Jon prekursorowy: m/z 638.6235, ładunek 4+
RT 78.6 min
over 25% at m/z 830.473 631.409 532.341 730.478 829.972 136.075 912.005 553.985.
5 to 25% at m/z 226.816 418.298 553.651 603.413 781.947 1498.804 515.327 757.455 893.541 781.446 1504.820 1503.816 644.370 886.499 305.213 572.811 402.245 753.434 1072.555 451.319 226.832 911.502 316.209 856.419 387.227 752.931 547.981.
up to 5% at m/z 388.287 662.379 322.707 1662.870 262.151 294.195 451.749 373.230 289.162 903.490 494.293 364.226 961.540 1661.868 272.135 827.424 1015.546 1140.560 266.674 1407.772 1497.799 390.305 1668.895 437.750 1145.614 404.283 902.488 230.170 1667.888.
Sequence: [+304.2071]-INVVYPGK[+304.2071]GEELEILNR (0.99)
Monoisotopic mass: 2550.4667 Da
Precursor error: -0.7 ppm
Explained intensity: 63%
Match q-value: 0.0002
Protein match: Putative Mg chelatase (Bd2797, Q6MJI0)
Protein's organism: Bdellovibrio bacteriovorus
Observed mass: 2550.465 Da
Explained peaks: b3 631.409, b2 532.341, b4 730.478, y12^2 829.972, imm Y 136.075, y12^3 13C 553.985, b1 418.298, y12^3 553.651, a3 603.413, y11^2 13C 781.947, y4 515.327, y6 757.455, b5 893.541, y11^2 781.446, y5 644.370, y7 886.499, tag ion 305.213, y3 402.245, y10^2 13C 753.434, y9 1072.555, y13^2 911.502, y10^2 752.931, y2 289.162, y2-NH3 272.135, y8 1015.546, a1 390.305, PGK[+304.2071]GEE internal 902.488

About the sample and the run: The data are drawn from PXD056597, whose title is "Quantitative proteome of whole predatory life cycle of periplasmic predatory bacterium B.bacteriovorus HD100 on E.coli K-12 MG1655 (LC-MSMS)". Organism(s): Bdellovibrio bacteriovorus HD100. Experimental condition: strain: HD100 and K-12 MG1655; material: cell pellet; genotype: wild type; medium: Ca/HEPES buffer. Peptides were produced with trypsin as the protease. The mass spectrometer was Orbitrap Fusion Lumos.